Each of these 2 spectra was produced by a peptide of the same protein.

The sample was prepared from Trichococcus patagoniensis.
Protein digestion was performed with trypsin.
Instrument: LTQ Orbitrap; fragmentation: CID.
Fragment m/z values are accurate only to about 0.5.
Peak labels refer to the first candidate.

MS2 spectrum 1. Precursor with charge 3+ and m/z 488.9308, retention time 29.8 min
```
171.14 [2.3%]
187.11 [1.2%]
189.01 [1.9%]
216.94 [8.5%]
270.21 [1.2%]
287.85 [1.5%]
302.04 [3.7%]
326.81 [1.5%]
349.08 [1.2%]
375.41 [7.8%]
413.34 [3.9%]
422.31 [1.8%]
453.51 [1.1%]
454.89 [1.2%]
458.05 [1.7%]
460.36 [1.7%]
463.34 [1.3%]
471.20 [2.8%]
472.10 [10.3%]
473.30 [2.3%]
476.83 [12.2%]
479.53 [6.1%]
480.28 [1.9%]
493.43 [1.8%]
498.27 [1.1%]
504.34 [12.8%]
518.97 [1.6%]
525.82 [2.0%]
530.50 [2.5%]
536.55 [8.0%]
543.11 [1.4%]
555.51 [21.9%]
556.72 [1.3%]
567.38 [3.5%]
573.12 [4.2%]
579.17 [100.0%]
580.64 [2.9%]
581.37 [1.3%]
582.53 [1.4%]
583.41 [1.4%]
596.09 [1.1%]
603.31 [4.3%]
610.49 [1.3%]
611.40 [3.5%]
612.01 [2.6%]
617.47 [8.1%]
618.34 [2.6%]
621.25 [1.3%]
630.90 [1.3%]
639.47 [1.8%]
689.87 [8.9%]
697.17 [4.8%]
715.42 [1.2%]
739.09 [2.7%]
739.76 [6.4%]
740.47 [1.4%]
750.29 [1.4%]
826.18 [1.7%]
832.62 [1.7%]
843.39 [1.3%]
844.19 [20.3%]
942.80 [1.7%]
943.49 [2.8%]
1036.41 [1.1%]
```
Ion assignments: y3 375.41, y4 504.34, y5 603.31, y9++ 525.82, b9-H2O 943.49, b9-H2O++ 472.10
Best candidate: EGLDKATFVESIR (confidence 99%)

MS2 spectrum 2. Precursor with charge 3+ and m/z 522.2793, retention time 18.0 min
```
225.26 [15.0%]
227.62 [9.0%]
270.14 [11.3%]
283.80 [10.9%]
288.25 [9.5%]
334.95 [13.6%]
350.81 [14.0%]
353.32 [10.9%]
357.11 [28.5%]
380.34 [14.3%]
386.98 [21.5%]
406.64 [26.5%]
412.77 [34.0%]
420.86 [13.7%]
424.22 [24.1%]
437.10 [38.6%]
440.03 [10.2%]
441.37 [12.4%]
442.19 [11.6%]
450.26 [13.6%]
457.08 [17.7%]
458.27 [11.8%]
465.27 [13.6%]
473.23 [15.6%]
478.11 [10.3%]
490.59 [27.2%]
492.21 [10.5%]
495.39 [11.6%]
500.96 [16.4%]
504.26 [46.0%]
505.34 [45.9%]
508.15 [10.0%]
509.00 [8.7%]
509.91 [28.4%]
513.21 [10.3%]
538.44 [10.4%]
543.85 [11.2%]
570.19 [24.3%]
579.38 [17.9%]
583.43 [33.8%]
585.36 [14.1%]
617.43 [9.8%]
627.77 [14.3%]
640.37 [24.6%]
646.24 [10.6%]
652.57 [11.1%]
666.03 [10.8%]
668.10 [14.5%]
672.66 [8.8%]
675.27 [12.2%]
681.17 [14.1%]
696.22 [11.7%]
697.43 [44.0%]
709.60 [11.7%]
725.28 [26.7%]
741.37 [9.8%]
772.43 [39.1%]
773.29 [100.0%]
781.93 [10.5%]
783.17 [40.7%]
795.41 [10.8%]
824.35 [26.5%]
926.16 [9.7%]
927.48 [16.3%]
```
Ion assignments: y4 450.26, y7 725.28, y8 824.35, y8++ 412.77, y13++ 675.27, b5 585.36, b7 741.37, b8++ 420.86, y5-NH3 504.26
Best candidate: SKQQIGVVGM(ox)AVM(ox)GK (confidence 99%)

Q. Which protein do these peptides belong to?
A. 6-phosphogluconate dehydrogenase, decarboxylating (C8U37_10721, A0A2T5ILF1).

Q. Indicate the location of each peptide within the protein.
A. SKQQIGVVGMAVMGK (2-16), EGLDKATFVESIR (313-325).

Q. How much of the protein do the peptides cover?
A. 28 of 478 amino acid residues (6%).